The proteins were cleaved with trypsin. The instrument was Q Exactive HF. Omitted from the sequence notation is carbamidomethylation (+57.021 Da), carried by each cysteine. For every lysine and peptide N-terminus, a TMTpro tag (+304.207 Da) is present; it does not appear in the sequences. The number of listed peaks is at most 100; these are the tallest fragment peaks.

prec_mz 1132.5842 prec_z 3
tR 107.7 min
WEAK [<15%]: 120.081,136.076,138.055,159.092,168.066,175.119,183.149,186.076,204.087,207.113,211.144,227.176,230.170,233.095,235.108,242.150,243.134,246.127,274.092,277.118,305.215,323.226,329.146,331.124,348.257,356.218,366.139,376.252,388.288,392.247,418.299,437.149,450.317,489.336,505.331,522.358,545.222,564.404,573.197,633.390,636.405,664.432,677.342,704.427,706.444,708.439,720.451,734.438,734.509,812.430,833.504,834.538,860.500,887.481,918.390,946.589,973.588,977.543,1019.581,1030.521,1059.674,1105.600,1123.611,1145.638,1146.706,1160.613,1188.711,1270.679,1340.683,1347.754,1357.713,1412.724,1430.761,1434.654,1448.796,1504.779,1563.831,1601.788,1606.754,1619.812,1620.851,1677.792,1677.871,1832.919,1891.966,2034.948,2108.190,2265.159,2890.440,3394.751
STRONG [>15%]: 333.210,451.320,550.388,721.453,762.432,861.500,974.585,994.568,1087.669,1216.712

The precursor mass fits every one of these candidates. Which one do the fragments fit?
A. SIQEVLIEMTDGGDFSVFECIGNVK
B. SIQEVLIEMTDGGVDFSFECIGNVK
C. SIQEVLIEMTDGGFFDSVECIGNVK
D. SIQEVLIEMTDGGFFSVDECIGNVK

Answer: B

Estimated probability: 99%
Fragment ions:
ion	m/z
imm(F)	120.081
int FS-CO	207.113
int LI	227.176
int MT	233.095
int FS	235.108
int IQ	242.150
int IE	243.134
int FE	277.118
whole tag	305.215
int DGGV	329.146
int TDGG	331.124
int LIE	356.218
b1	392.247
int FEC	437.149
y1	451.320
b2	505.331
y2	550.388
b3	633.390
y3	664.432
y4-NH3	704.427
y4	721.453
a4	734.438
b4	762.432
a5	833.504
y5	834.538
b5	861.500
a6	946.589
b6	974.585
y6-NH3	977.543
y6	994.568
a7	1059.674
b7	1087.669
y7-H2O	1105.600
y7	1123.611
a8	1188.711
b8	1216.712
y8	1270.679
y9-NH3	1340.683
b9	1347.754
y9	1357.713
b10	1448.796
y10	1504.779
b11	1563.831
y11-H2O	1601.788
y11	1619.812
b12	1620.851
b13	1677.871
y14	1832.919
b15	1891.966